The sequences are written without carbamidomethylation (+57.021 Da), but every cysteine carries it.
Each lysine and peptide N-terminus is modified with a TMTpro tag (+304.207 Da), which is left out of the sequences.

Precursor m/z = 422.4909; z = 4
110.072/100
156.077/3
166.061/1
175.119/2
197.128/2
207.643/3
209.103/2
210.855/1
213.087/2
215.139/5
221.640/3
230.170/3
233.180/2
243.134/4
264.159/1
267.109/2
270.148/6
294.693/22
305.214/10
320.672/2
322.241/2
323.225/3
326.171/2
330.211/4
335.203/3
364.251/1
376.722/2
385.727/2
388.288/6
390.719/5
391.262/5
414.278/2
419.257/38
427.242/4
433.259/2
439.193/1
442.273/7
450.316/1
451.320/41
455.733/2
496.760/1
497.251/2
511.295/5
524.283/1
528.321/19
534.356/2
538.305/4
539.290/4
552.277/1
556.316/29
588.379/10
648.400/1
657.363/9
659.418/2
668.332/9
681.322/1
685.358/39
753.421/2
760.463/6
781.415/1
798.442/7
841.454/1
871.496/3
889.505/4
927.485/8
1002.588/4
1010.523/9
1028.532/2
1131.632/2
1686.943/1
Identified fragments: y1 451.32, y2 588.38, y2²⁺ 294.69, y3 659.42, y3²⁺ 330.21, y4 760.46, y5 889.51, y6 1002.59, y7 1131.63, b1 419.26, b2 556.32, b3 685.36, b4 798.44, b5 927.49, b6 1028.53, y5-H2O 871.50, b2-H2O 538.31, b2-NH3 539.29, b2-NH3²⁺ 270.15, b3-NH3 668.33, b4-NH3 781.42, b4-H2O²⁺ 390.72, b5-NH3²⁺ 455.73, b6-H2O 1010.52, a1 391.26, a2 528.32, a3 657.36, precursor 1686.94, internal-AH 209.10, internal-EI-CO 215.14, internal-EI 243.13, internal-HE 267.11, internal-ETAH 439.19, immonium H 110.07, tag ion 305.21
Leading candidate: NHEIETAHK (99%)
Mass error: -0.1 ppm
Matched intensity: 84%
From protein: Low molecular weight phosphotyrosine protein phosphatase (ACP1, A0A9F2R7W3)
Protein's organism: Python bivittatus

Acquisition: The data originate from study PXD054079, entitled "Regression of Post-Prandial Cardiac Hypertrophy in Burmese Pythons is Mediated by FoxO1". The analysed material came from Python bivittatus. The sample: material: heart ventricle tissue; mixed: pooled feeding timepoints (TMT multiplex). Digestion enzyme: trypsin. Source instrument: Q Exactive HF-X. Multiply charged fragments may be listed at their singly charged m/z, since the data were charge-deconvoluted.